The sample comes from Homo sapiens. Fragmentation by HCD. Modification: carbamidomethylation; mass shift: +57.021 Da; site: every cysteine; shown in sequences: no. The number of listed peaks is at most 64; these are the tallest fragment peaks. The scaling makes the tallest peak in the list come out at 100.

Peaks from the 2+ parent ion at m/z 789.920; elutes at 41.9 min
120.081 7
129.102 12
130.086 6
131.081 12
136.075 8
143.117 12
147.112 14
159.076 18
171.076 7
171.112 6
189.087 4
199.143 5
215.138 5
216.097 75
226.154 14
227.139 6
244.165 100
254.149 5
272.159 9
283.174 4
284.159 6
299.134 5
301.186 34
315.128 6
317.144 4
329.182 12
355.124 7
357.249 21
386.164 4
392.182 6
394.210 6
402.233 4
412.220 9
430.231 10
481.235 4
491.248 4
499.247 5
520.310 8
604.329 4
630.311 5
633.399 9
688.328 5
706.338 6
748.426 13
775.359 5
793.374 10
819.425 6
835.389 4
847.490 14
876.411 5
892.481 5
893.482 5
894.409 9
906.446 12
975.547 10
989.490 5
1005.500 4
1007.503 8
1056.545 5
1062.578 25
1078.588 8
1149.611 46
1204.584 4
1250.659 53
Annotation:
- y1, 147.112
- y2, 244.165
- y3, 357.249
- y4, 520.310
- y5, 633.399
- y6, 748.426
- y7, 847.490
- y8, 975.547
- y9, 1062.578
- y10, 1149.611
- y11, 1250.659
- b2, 159.076
- b3, 216.097
- b4, 329.182
- b5, 430.231
- y1-H2O, 129.102
- y1-NH3, 130.086
- y2-H2O, 226.154
- y2-NH3, 227.139
- b5-H2O, 412.220
- b6-H2O, 499.247
- b12-H2O, 1204.584
- a2, 131.081
- a4, 301.186
- a5, 402.233
- GL-CO internal, 143.117
- TS-H2O internal, 171.076
- GL internal, 171.112
- TS internal, 189.087
- LT internal, 215.138
- GLT-H2O internal, 254.149
- GLT internal, 272.159
- DLY internal, 392.182
- VDLY internal, 491.248
- imm. Y, 136.075
Likeliest peptide: SAGLTSSQVDLYIPK, high, 99%
Formula: C70H115N17O24 | Calculated mass: 1577.8301 Da | Protein: Corticosteroid-binding globulin (SERPINA6, P08185) | Location: 289-303 | Species: Homo sapiens | Measured neutral mass: 1577.825 Da | Order taken from the database: S1-A2